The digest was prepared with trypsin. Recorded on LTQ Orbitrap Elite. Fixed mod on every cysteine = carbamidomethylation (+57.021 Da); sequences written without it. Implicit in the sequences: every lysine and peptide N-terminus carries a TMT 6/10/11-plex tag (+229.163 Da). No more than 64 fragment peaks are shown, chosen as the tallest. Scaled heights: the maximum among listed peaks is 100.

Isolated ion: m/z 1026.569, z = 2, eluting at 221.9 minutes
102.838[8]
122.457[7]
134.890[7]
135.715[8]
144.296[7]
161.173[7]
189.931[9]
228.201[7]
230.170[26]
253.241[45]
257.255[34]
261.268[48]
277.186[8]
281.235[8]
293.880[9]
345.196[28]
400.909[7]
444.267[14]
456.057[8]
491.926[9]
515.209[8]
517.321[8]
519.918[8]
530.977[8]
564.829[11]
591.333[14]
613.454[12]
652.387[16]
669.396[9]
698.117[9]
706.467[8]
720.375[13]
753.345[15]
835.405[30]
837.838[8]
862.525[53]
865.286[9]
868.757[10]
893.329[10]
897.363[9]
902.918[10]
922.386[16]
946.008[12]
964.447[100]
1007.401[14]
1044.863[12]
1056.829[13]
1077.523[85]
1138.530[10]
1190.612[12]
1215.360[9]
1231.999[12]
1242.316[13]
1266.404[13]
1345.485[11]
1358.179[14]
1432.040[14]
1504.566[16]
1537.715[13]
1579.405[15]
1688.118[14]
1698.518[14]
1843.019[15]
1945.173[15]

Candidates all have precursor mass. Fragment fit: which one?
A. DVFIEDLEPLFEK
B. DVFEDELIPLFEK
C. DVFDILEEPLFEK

B - DVFEDELIPLFEK. In terms of matched b and y ions, the counts are 6 for A, 10 for B and 6 for C.

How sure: near certain
Explained peaks:
* 964.447 = b6
* 1077.523 = b7
* 862.525 = y5
* 835.405 = b5
* 345.196 = b1
* 230.170 = whole tag
* 652.387 = y3
* 591.333 = b3
* 444.267 = b2
* 720.375 = b4
* 1190.612 = b8